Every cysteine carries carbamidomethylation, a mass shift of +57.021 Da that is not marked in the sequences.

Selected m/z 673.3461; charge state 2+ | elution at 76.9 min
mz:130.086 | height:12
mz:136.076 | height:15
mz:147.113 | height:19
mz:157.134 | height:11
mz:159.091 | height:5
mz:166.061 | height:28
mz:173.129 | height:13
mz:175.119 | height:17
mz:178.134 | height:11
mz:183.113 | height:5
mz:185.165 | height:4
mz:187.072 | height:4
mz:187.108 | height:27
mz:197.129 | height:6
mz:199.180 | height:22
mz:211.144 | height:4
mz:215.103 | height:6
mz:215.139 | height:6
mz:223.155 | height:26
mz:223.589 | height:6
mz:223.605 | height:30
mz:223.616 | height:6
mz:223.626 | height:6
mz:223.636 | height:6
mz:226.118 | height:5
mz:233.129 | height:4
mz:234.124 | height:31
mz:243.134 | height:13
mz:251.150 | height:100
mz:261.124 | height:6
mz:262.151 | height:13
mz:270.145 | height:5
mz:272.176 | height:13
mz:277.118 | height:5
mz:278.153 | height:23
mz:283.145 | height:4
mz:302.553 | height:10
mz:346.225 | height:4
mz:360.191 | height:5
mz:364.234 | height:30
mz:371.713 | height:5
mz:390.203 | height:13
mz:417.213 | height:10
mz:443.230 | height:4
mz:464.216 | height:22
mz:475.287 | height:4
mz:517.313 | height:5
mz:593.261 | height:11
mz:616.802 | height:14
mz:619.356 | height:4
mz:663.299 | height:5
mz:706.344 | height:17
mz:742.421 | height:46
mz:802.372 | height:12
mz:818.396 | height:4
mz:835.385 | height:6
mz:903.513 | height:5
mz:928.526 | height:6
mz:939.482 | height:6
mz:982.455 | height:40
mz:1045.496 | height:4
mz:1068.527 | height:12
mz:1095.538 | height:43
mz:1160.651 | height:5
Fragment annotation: 147.113 y(1), 278.153 y(2), 464.216 y(4), 593.261 y(5), 706.344 y(6), 835.385 y(7), 982.455 y(8), 1095.538 y(9), 616.802 y(10)^2, 251.150 b(2), 364.234 b(3), 1068.527 b(9), 130.086 y(1)-17, 261.124 y(2)-17, 346.225 b(3)-18, 223.155 a(2), 187.072 int(EG), 215.139 int(EL-28), 243.134 int(EL), 277.118 int(FE), 390.203 int(LFE)
Top candidate: LHLFELEGEMK 99%
Modified residues: none | Molecular formula: C61H96N14O18S | Theoretical neutral mass: 1344.6748 Da | Explained intensity: 49% | Bonds covered: 9 of 10 | Protein match: Uncharacterized protein (KK1_021003, A0A151UBP9) | Organism: Cajanus cajan | Measured neutral mass: 1344.678 Da | Residues the ladder does not order: G8-E9

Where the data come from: Taxon: Cajanus cajan. Recorded for this sample: material: leaf. The digest was prepared with trypsin. Spectra were acquired on Q Exactive HF.